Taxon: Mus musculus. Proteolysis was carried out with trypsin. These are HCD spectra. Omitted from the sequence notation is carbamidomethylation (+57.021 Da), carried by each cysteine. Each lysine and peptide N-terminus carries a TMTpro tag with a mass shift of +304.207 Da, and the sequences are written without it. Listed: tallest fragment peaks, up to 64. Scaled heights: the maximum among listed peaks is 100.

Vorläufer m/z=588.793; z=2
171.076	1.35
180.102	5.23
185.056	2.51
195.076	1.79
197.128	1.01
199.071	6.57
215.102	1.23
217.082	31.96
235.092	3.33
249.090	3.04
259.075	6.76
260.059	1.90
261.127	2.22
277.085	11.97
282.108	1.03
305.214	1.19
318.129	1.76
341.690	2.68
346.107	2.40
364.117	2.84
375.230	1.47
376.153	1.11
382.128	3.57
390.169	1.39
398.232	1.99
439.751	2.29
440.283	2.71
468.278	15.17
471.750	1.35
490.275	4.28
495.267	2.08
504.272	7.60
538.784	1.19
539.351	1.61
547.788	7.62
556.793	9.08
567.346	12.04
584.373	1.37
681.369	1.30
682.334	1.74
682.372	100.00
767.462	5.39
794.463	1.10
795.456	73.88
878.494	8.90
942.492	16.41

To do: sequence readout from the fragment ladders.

The neutral mass is 1175.571 Da for the 2+ precursor at m/z 588.793.

From a start of one proton (1.007), the b ions read from the N-terminal end:
b1 468.278: +467.271 = Y with the terminal +304.21
b2 567.346: +99.068 = V
b3 682.372: +115.026 = D
b4 795.456: +113.084 = L/I
b5 942.492: +147.036 = M(+15.99)
What is left from the last b ion to MH+ less water: 216.08 = a gap that may be D + T, or E + S (this step gives no order)

These steps get as far as YVDLM[Oxidation]<216.08>, leaving the gaps open. L is written for L/I.

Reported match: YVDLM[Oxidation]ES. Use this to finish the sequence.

216.08 = ES (calculated 216.075)
The peptide's calculated mass is 1175.570 Da.

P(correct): 98%
Fragment ions:
- int. VD, 215.102
- y2-H2O, 217.082
- y2, 235.092
- int. M[Oxidation]E-CO, 249.090
- int. M[Oxidation]E-H2O, 259.075
- int. LM[Oxidation], 261.127
- int. M[Oxidation]E, 277.085
- whole tag, 305.214
- y3-CH4SO, 318.129
- y3-H2O, 364.117
- int. DLM[Oxidation], 376.153
- y3, 382.128
- int. LM[Oxidation]E, 390.169
- a1, 440.283
- b1, 468.278
- a2, 539.351
- precursor-CH4SO 2+, 556.793
- b2, 567.346
- b3, 682.372
- a4, 767.462
- b4, 795.456
- b5-CH4SO, 878.494
- b5, 942.492